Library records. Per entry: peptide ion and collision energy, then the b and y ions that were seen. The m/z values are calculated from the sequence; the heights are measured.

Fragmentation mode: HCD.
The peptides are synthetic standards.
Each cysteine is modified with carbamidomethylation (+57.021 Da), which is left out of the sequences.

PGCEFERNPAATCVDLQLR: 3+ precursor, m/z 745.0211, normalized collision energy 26
315.112=18 b3
444.155=18 b4
452.239=9 y7++
495.709=36 b8++
502.763=18 y8++
529.346=27 y4
544.235=27 b9++
579.753=100 b10++
615.272=82 b11++
622.327=18 y11++
644.373=55 y5
665.796=36 b12++
743.441=55 y6
757.399=18 y13++
795.345=9 b14++
821.920=9 y14++
852.859=18 b15++
895.454=36 y15++
903.472=55 y7
959.976=27 y16++
990.410=27 b8
1004.519=73 y8
1039.991=27 y17++
1068.502=55 y18++
1075.556=73 y9
1229.537=18 b11

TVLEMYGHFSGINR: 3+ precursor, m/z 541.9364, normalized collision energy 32
175.119=5 y1
201.123=46 b2
289.162=4 y2
314.207=3 b3
402.246=1 y3
415.717=21 y7++
443.250=1 b4
444.228=17 y8++
459.267=9 y4
525.759=28 y9++
546.299=28 y5
591.280=52 y10++
655.801=39 y11++
693.368=42 y6
712.343=100 y12++
761.877=3 y13++
830.427=15 y7
887.448=38 y8
1050.512=21 y9
1181.552=11 y10
1310.595=2 y11

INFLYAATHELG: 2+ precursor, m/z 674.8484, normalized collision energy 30
189.123=6 y2
228.134=100 b2
375.203=86 b3
455.225=23 y4
488.287=6 b4
516.269=7 b9++
556.273=17 y5
580.790=4 b10++
627.310=17 y6
698.347=36 y7
861.410=64 y8
974.494=28 y9
1121.563=26 y10
1160.573=12 b10
1235.605=11 y11

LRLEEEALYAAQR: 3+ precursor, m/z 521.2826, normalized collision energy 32
175.119=9 y1
270.192=2 b2
303.178=7 y2
304.661=9 y5++
321.184=1 b5++
361.203=1 y6++
374.215=38 y3
385.706=5 b6++
421.224=6 b7++
445.252=81 y4
477.766=1 b8++
512.319=5 b4
608.315=100 y5
641.362=11 b5
721.399=18 y6
770.404=33 b6
792.436=5 y7
841.441=67 b7
954.525=35 b8
1117.589=2 b9

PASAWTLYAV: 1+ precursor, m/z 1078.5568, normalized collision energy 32
169.097=24 b2
189.123=6 y2
256.129=55 b3
327.166=100 b4
352.187=9 y3
513.246=60 b5
614.293=82 b6
727.377=55 b7
890.441=26 b8
961.478=14 b9